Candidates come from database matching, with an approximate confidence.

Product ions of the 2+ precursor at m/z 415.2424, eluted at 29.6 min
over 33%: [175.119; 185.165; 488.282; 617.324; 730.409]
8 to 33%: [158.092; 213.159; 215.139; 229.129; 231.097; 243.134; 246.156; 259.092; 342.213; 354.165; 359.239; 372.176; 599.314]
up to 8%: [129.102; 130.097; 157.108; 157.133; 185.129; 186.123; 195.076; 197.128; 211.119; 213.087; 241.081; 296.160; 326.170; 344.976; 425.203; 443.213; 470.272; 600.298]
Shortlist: {"VLEEIAR": 0.99}
Molecular formula: C36H64N10O12; Calculated monoisotopic mass: 828.4705 Da; Precursor error: -0.3 ppm; Share of listed intensity explained: 95%; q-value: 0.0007; Observed mass: 828.470 Da; Order not shown by the fragments: none
Peak labels: y1-H2O 157.108; internal IA-CO 157.133; y1-NH3 158.092; y1 175.119; internal IA 185.129; a2 185.165; b2 213.159; internal LE-CO 215.139; y2-NH3 229.129; internal EE-CO 231.097; internal EE-H2O 241.081; internal LE 243.134; y2 246.156; internal EE 259.092; y3-NH3 342.213; internal LEE-H2O 354.165; y3 359.239; internal LEE 372.176; internal EEIA 443.213; y4-H2O 470.272; y4 488.282; y5-H2O 599.314; y5-NH3 600.298; y5 617.324; y6 730.409

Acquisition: Proteins were digested with trypsin. Acquisition was done on Orbitrap Fusion.